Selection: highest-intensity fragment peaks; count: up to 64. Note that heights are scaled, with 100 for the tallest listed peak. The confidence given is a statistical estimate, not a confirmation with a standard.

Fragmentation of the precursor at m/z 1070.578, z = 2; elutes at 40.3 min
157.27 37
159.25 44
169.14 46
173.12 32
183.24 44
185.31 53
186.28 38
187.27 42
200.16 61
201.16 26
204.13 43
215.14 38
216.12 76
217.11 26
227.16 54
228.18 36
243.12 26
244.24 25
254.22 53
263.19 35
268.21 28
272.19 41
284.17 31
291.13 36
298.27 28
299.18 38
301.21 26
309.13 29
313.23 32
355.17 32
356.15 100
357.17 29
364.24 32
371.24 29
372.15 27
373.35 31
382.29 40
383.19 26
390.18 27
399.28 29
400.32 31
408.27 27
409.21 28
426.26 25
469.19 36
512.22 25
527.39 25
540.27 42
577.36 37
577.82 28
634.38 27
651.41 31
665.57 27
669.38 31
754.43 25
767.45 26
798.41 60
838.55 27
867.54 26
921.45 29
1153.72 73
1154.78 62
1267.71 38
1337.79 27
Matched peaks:
  204.13 y2
  291.13 y3
  185.31 b2
  272.19 b3
  400.32 b4
  798.41 b8
  1153.72 b11
  1337.79 b13
  254.22 b3-H2O
  382.29 b4-H2O
  157.27 a2
  867.54 a9
  1154.78 b11 iso1
Best candidate: ALSKPVTTPEEIAQVATISAN
How sure: probable, 90%
Mods: none | Molecular formula: C93H158N24O33 | Bond coverage: 8 of 20 | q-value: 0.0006 | Source protein: Heat shock protein 60A (409384, A0A7M7R753) | Protein positions: 152-172 | Protein's organism: Apis mellifera | Measured neutral mass: 2139.141 Da | Termini: one end was not made by the enzyme

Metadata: The sample is from Apis mellifera. Recorded for this sample: material: hemocytes; extract: cell-surface tryptic shaving peptides. The proteins underwent trypsin digestion. Data were collected with HCD fragmentation on Orbitrap Exploris 240. Fragment masses are of low resolution, good to about 0.5 m/z.